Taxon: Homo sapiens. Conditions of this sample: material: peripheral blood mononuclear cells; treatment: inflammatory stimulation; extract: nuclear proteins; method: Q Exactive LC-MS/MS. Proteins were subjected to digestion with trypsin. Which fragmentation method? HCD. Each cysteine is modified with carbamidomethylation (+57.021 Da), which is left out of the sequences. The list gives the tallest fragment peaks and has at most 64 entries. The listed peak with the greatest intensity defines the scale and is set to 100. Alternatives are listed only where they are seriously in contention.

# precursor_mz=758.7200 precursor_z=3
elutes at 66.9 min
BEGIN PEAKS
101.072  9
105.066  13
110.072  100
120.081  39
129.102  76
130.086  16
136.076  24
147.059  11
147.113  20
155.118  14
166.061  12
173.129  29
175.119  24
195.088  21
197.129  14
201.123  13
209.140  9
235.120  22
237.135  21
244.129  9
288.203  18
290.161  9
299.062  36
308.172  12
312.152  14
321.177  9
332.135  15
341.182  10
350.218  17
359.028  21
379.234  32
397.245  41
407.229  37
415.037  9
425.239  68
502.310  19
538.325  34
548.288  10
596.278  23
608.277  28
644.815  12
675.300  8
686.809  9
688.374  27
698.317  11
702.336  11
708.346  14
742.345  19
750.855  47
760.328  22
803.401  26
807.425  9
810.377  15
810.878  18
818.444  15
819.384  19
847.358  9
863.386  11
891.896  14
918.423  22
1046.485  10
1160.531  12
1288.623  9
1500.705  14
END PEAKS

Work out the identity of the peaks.
147.113 y1; 502.310 y4; 688.374 y6; 803.401 y7; 918.423 y8; 1046.485 y9; 1160.531 y10; 1288.623 y11; 644.815 y11++; 1500.705 y13; 750.855 y13++; 819.384 y14++; 312.152 b3; 425.239 b4; 538.325 b5; 129.102 y1-H2O; 130.086 y1-NH3; 742.345 y13-NH3++; 810.377 y14-H2O++; 810.878 y14-NH3++; 407.229 b4-H2O; 197.129 a2; 397.245 a4; 173.129 LS-CO internal; 201.123 LS internal; 209.140 VH-CO internal; 235.120 HP internal; 237.135 VH internal; 244.129 DK internal; 341.182 PDK internal; 350.218 LVH internal; 101.072 immonium Q; 110.072 immonium H

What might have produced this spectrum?
[-17.0265]-QLSILVHPDKNQDDADRAQK
Reliability: 0.99

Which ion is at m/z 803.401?
m/z 803.401 = y7; the last 7 residues (DADRAQK), charge 1+.

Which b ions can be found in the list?
b3, b4 and b5.

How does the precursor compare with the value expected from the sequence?
Calc. m/z 758.7206, error -0.8 ppm.

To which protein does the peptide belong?
DnaJ homolog subfamily C member 8 (DNAJC8, O75937), residues 79 to 98.